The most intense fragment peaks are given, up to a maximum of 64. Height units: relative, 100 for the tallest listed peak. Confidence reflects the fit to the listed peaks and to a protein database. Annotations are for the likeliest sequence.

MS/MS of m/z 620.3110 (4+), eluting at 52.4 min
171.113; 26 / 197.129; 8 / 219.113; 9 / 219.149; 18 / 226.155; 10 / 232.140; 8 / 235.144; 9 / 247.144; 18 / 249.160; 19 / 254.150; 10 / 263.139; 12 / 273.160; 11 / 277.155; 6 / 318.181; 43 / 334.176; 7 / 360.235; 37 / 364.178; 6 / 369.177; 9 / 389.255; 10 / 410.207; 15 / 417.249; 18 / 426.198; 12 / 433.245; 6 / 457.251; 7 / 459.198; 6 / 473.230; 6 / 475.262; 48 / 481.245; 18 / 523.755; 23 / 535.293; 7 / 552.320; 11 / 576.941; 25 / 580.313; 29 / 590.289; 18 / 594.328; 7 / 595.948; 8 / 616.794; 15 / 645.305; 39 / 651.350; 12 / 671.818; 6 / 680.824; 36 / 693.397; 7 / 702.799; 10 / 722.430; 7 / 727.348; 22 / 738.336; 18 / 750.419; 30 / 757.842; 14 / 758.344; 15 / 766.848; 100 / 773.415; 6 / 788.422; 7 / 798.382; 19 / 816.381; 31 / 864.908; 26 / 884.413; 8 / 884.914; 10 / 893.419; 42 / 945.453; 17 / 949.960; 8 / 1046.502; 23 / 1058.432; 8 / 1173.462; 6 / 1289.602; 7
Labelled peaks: y3 = 360.235, y4 = 475.262, y5 = 590.289, y6 = 727.348, y6^2 = 364.178, y7 = 798.382, y8 = 945.453, y8^2 = 473.230, y9 = 1046.502, y9^2 = 523.755, y10^2 = 616.794, y11 = 1289.602, y11^2 = 645.305, y12^2 = 680.824, y13^2 = 738.336, y14^2 = 766.848, y15^2 = 816.381, y16^2 = 864.908, y16^3 = 576.941, y17^2 = 893.419, y17^3 = 595.948, y18^2 = 949.960, b2 = 171.113, b3 = 318.181, b4 = 417.249, b5 = 580.313, b6 = 693.397, b7 = 750.419, y4-H2O = 457.251, y12-H2O^2 = 671.818, y14-H2O^2 = 757.842, y17-H2O^2 = 884.413, a4 = 389.255, a5 = 552.320, internal PV = 197.129, internal AF = 219.113, internal FV-CO = 219.149, internal VY-CO = 235.144, internal FV = 247.144, internal YI-CO = 249.160, internal GPV = 254.150, internal VY = 263.139, internal YI = 277.155, internal YIG = 334.176, internal PVGD = 369.177, internal FVY = 410.207, internal VYIG = 433.245, internal AFVY = 481.245, y14-H2O^2 isotope = 758.344, y17-H2O^2 isotope = 884.914
Top hit: VAFVYIGPVGDAGWTFAHDN(deam)GRK
Posterior probability: 0.99
Precursor mass error: +0.8 ppm
Intensity explained: 89%
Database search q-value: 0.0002
Protein: ABC-type transporter, periplasmic component (H16_A0935, Q0KD40)
Species: Cupriavidus necator
Measured neutral mass: 2477.215 Da
Residues the ladder does not order: V1-A2, G21-K23

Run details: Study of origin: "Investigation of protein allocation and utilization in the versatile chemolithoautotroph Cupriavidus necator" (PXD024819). The sample was obtained from Cupriavidus necator H16. Experimental condition: strain: H16 (DSM 428); genome: GCA_000009285.2; material: whole cells; setting: chemostat steady state; medium: minimal medium, ammonium limitation (fructose carbon source); dilution rate: 0.25 per hour. Proteins were subjected to digestion with trypsin. Fragmentation by HCD; spectra measured on Q Exactive HF.